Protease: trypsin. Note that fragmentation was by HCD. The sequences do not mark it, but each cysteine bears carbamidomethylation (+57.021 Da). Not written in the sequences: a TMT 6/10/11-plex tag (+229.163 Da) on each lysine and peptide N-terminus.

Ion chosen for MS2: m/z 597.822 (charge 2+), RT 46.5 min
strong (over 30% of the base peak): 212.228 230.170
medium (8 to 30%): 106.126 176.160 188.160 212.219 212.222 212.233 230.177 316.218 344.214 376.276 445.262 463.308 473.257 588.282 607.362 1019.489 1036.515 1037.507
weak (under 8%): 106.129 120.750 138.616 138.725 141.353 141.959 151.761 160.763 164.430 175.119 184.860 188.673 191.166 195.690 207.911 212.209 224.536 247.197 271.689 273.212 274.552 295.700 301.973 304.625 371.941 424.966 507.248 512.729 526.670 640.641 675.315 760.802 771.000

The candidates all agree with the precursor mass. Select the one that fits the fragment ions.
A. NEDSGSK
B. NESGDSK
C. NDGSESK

Candidate A, NEDSGSK.

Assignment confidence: secure
Peak identities:
ion	m/z
whole tag	230.170
b3	588.282
y4	607.362
b1	344.214
y1	376.276
a1	316.218
b2	473.257
a2	445.262
y2	463.308
b4	675.315